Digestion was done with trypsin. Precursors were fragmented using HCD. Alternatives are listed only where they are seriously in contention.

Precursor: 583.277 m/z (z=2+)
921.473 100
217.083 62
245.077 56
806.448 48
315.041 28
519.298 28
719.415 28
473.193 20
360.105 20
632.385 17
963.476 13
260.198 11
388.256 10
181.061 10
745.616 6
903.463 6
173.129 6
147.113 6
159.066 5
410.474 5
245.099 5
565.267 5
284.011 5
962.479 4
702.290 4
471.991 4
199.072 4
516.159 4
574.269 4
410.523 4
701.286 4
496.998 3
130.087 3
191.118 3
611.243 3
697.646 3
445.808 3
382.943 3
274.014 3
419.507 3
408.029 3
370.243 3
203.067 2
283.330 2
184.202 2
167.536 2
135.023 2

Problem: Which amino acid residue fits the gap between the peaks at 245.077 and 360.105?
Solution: For a gap of 115.028, the match is aspartate (D), with residue mass 115.027.

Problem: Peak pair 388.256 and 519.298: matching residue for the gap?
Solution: The residue matching the gap of 131.042 is methionine (M), residue mass 131.040.

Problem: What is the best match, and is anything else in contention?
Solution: DEDSSLMQLK 0.99

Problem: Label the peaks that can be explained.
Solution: {"147.113": "y(1)", "260.198": "y(2)", "388.256": "y(3)", "519.298": "y(4)", "632.385": "y(5)", "719.415": "y(6)", "806.448": "y(7)", "921.473": "y(8)", "245.077": "b(2)", "360.105": "b(3)", "130.087": "y(1)-NH3", "370.243": "y(3)-H2O", "903.463": "y(8)-H2O", "516.159": "b(5)-H2O", "217.083": "a(2)", "574.269": "p-H2O²⁺", "203.067": "internal DS"}

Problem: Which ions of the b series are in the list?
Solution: b2 and b3.